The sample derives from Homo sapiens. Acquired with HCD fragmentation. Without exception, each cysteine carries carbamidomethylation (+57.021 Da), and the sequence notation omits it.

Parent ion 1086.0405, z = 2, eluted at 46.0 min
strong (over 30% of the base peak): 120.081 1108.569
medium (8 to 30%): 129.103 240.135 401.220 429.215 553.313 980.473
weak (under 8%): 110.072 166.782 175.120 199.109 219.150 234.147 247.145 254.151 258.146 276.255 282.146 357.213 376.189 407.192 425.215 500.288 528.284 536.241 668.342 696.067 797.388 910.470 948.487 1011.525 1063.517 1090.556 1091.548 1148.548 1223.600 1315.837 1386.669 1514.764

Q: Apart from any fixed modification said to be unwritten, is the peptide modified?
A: Yes, cyclisation to pyroglutamate on the N-terminus.

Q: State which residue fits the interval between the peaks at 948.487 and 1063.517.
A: Gap of 115.030 observed, consistent with residue mass 115.027 for aspartate (D).

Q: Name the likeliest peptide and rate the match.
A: [-17.0265]-QGIFVEKYDPTIEDSYRK (99%)

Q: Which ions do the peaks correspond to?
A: 120.081 -> F immonium; 129.103 -> y1-18; 199.109 -> PT internal; 219.150 -> FV-28 internal; 240.135 -> EK-18 internal; 247.145 -> FV internal; 254.151 -> a3; 258.146 -> EK internal; 282.146 -> b3; 376.189 -> FVE internal; 401.220 -> a4; 429.215 -> b4; 500.288 -> a5; 528.284 -> b5; 536.241 -> EKYD internal; 553.313 -> y4; 668.342 -> y5; 797.388 -> y6; 910.470 -> y7; 948.487 -> b8; 1011.525 -> y8; 1063.517 -> b9; 1090.556 -> y9-18; 1091.548 -> y9-17; 1108.569 -> y9; 1223.600 -> y10; 1386.669 -> y11; 1514.764 -> y12

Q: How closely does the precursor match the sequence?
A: theoretical_mz=1086.0364; error=+3.8 ppm.

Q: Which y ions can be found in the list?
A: y4, y5, y6, y7, y8, y9, y10, y11 and y12.

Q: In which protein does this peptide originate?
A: Ras-related protein Rap-1A (RAP1A, P62834), residues 25 to 42 (other genes whose proteins hold it: 1).

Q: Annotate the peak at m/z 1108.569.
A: Peak m/z 1108.569 -> y9: the last 9 residues (PTIEDSYRK), charge 1+.